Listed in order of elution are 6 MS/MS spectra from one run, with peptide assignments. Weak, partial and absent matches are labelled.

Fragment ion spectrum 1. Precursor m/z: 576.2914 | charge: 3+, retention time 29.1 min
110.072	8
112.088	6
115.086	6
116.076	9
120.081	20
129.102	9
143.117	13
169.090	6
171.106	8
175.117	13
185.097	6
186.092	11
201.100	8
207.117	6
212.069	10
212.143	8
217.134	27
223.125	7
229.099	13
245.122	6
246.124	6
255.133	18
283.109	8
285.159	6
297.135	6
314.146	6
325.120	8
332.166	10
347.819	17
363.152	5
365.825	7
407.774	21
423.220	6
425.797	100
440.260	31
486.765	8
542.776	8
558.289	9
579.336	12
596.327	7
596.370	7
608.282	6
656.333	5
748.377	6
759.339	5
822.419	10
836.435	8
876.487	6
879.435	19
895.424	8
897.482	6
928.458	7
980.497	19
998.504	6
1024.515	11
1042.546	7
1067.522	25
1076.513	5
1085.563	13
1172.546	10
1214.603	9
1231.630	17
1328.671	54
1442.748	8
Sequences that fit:
1) VANNPFSTGGGERPAPR, probability 0.90
Interpreted peaks: y1 = 175.117 | y4 = 440.260 | y5 = 596.370 | y11++ = 542.776 | y12 = 1231.630 | y13 = 1328.671 | b3 = 285.159 | y5-NH3 = 579.336 | y8-NH3 = 822.419 | y9-NH3 = 879.435 | y10-NH3 = 980.497 | y11-NH3 = 1067.522 | y12-NH3 = 1214.603 | y13-NH3++ = 656.333 | a2 = 143.117 | imm. R-NH3 = 112.088 | imm. F = 120.081

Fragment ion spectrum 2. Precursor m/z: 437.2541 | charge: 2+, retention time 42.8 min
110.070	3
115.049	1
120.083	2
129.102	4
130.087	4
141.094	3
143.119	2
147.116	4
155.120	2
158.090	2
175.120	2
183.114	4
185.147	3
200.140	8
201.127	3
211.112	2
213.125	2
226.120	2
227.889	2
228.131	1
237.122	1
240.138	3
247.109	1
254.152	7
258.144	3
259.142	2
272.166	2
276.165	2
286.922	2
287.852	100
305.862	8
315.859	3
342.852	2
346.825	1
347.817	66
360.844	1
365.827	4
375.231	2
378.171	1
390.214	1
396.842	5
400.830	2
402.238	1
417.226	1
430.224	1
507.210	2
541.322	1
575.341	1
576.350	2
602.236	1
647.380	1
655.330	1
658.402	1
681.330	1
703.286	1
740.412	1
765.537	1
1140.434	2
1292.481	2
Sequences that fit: not identified

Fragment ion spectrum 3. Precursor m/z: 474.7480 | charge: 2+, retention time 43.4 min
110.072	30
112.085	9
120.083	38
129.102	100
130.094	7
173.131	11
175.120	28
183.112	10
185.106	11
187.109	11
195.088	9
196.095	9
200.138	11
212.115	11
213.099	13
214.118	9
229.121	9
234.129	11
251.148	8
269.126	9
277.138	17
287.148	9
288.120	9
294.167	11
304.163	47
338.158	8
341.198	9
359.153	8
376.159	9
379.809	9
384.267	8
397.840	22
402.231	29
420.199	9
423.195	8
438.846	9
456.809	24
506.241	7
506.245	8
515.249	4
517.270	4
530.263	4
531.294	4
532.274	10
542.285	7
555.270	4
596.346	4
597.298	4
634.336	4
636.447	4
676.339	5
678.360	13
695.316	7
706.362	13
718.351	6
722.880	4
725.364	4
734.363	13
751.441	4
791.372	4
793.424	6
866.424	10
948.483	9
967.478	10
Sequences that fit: no peptide assigned

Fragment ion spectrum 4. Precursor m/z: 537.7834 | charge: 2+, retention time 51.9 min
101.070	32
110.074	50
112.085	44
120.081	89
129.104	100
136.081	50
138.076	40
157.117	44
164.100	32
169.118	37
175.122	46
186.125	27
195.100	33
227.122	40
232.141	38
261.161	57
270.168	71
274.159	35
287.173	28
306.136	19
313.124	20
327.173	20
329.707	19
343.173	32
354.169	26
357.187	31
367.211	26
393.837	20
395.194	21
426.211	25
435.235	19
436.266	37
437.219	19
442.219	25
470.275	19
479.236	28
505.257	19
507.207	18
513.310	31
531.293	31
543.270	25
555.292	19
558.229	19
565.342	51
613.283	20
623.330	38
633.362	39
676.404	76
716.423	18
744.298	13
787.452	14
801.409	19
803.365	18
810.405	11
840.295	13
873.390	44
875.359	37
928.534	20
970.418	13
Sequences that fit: no confident match

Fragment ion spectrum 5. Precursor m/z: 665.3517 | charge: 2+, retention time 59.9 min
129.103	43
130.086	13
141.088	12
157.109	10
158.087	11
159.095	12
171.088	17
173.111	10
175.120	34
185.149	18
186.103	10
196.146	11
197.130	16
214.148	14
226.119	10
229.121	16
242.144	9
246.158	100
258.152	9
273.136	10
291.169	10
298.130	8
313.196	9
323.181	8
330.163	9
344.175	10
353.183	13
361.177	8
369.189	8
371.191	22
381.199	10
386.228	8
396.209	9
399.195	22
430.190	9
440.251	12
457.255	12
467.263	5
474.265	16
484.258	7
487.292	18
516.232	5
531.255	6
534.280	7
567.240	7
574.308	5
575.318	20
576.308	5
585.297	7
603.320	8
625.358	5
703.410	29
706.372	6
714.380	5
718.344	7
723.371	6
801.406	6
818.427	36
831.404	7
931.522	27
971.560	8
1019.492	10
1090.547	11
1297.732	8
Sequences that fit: unidentified

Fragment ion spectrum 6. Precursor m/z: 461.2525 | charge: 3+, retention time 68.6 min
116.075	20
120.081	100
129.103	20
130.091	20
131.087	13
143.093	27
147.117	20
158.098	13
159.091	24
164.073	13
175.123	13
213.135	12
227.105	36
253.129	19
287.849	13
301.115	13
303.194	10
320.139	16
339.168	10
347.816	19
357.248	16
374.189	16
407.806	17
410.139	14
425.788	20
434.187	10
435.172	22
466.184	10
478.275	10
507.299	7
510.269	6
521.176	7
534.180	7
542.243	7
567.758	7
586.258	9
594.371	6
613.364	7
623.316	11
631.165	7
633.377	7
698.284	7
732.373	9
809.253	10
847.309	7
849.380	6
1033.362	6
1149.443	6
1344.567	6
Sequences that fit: no peptide assigned

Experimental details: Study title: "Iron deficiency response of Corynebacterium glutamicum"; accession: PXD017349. The sample material stems from Corynebacterium glutamicum ATCC 13032. Experimental condition: strain: ATCC 13032; genotype: wild type; material: cells; medium: glucose minimal medium; time: late exponential phase; treatment: regular iron; dose: 36 µM iron. The proteins underwent trypsin digestion. The mass spectrometer was TripleTOF 6600.